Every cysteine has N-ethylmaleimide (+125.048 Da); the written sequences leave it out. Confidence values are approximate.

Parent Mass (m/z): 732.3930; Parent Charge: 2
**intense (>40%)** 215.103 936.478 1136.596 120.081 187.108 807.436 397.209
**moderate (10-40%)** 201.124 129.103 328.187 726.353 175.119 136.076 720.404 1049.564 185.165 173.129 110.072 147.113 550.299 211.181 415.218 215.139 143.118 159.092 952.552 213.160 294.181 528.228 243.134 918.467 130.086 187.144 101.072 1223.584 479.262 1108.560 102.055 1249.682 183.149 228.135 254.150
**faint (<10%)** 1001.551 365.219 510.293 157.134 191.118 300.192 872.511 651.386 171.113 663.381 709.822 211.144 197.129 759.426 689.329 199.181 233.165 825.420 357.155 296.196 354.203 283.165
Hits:
  DVISIESGIANAFK, probability 99%
Formula: C65H106N16O22
Precursor error: +3.2 ppm
Intensity explained: 70%
Cleavages seen: 12 of 13
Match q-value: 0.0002
Protein match: GATOR complex protein Iml1 (Iml1, Q9W0E3)
Protein positions: 64-77
Taxon: Drosophila melanogaster
Precursor neutral mass: 1462.771 Da
Residues the ladder does not order: D1-V2
Peak annotations: 215.103 is b2, 936.478 is y9, 1136.596 is y11, 120.081 is F immonium, 187.108 is a2, 807.436 is y8, 397.209 is b4-H2O, 201.124 is internal IS, 129.103 is y1-H2O, 328.187 is b3, 720.404 is y7, 1049.564 is y10, 185.165 is internal VI-CO, 173.129 is internal IS-CO, 147.113 is y1, 550.299 is y5, 415.218 is b4, 215.139 is internal IE-CO, 143.118 is internal GI-CO, 213.160 is internal VI, 294.181 is y2, 243.134 is internal IE, 918.467 is y9-H2O, 130.086 is y1-NH3, 479.262 is y4, 102.055 is E immonium, 1249.682 is y12, 365.219 is y3, 510.293 is b5-H2O, 300.192 is a3, 171.113 is internal GI, 663.381 is y6

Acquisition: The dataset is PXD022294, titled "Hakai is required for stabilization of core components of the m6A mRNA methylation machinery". Sample from Drosophila melanogaster. Protease: trypsin. Spectra from Q Exactive Plus, fragmentation method HCD.